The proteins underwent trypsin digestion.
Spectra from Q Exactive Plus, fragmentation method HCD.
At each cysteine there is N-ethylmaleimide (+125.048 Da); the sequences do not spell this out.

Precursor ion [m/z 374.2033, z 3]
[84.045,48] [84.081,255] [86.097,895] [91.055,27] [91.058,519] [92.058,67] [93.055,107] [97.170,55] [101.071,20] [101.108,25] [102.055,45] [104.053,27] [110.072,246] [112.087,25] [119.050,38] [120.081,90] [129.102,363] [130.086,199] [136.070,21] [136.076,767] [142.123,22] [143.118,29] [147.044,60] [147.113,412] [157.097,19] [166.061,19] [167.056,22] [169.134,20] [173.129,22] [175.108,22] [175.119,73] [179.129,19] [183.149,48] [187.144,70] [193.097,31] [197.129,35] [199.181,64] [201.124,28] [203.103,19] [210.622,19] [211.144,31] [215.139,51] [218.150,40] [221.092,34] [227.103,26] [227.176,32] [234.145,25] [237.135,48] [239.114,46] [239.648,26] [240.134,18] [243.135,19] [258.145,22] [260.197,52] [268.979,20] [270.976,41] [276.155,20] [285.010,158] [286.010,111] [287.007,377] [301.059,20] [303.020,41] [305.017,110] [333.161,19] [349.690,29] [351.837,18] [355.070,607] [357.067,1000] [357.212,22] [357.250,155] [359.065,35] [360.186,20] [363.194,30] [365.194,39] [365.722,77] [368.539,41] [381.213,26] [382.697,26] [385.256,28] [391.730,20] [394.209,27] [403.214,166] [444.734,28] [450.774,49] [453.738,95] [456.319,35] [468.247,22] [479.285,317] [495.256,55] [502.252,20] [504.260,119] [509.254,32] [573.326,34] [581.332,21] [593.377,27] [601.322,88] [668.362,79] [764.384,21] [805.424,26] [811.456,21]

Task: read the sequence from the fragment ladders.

In neutral form, the 3+ precursor at m/z 374.2033 has a mass of 1119.588 Da.

y ladder, starting at 19.018 for water plus a proton, read from the C-terminus:
y1 147.113: +128.095 = K
y2 218.150: +71.037 = A
y3 381.213: +163.063 = Y
y4 468.247: +87.034 = S
y5 581.332: +113.085 = L/I
y6 668.362: +87.030 = S
y7 805.424: +137.062 = H
Mass difference, last y ion to MH+: 315.17 = a gap, not read here

What the steps support is (315.17 Da)HSLSYAK; they leave the rest open. Each L may be isoleucine.

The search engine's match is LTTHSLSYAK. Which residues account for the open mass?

The gap of 315.17 is LTT, calculated 315.179.
The whole peptide comes to 1119.592 Da, against 1119.588 measured.

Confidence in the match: secure
Peak labels:
| m/z | ion |
|---|---|
| 147.113 | y1 |
| 218.150 | y2 |
| 381.213 | y3 |
| 468.247 | y4 |
| 581.332 | y5 |
| 668.362 | y6 |
| 805.424 | y7 |
| 403.214 | y7++ |
| 453.738 | y8++ |
| 504.260 | y9++ |
| 215.139 | b2 |
| 129.102 | y1-H2O |
| 130.086 | y1-NH3 |
| 201.124 | y2-NH3 |
| 394.209 | y7-H2O++ |
| 444.734 | y8-H2O++ |
| 495.256 | y9-H2O++ |
| 197.129 | b2-H2O |
| 187.144 | a2 |
| 84.081 | Imm-K-NH3 |
| 86.097 | Imm-L/I |
| 101.108 | Imm-K |
| 110.072 | Imm-H |
| 136.076 | Imm-Y |
Apparently also in the isolation window: YGGLHHVPLK/3 at m/z 374.21, with b2 221.092, y2 260.197, y3 357.250, y4 456.319, y5 593.377, b7 764.384